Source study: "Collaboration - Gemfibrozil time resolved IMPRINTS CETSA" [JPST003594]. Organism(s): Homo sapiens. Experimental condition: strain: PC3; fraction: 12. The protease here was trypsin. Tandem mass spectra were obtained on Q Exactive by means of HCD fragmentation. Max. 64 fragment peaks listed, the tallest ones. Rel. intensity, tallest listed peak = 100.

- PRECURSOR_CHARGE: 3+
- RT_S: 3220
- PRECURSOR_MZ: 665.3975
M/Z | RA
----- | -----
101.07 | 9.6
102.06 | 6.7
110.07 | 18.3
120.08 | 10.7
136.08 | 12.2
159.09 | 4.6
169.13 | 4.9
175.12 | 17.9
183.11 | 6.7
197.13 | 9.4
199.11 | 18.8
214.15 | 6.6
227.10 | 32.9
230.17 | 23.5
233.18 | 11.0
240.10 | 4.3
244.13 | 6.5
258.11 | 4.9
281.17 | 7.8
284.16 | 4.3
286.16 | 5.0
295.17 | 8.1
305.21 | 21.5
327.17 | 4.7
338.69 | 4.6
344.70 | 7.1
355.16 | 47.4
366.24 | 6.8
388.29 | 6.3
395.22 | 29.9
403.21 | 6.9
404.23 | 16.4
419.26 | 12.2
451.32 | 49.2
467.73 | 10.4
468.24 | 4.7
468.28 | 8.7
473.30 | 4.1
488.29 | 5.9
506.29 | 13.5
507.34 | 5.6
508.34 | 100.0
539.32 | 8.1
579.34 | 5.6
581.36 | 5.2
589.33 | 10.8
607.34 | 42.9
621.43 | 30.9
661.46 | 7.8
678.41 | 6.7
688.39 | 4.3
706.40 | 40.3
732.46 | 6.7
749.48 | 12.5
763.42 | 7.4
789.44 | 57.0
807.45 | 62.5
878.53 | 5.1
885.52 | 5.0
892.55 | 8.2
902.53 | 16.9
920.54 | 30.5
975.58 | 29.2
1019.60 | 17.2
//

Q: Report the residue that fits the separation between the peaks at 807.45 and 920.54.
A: The gap equals 113.09 and corresponds to leucine or isoleucine (L/I), which has a residue mass of 113.08.

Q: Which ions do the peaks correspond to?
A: y1 (451.32); y2 (508.34); y3 (621.43); y4 (749.48); y5 (878.53); y6 (975.58); y6++ (488.29); b1 (419.26); b2 (506.29); b3 (607.34); b4 (706.40); b5 (807.45); b6 (920.54); b7 (1019.60); y4-NH3 (732.46); b3-H2O (589.33); b4-H2O (688.39); b5-H2O (789.44); b6-H2O (902.53); a3 (579.34); a4 (678.41); a6 (892.55); int. VP-CO (169.13); int. VP (197.13); int. PE-CO (199.11); int. PE (227.10); int. EQ-H2O (240.10); int. EQ (258.11); int. PEQ (355.16); int. PEQI (468.24); immonium Q (101.07); immonium E (102.06); intact tag (305.21)

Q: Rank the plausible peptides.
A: [TMTpro]-NSTVTLVPEQIGK[TMTpro]
ID confidence: 0.99

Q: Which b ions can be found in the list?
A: b1, b2, b3, b4, b5, b6 and b7.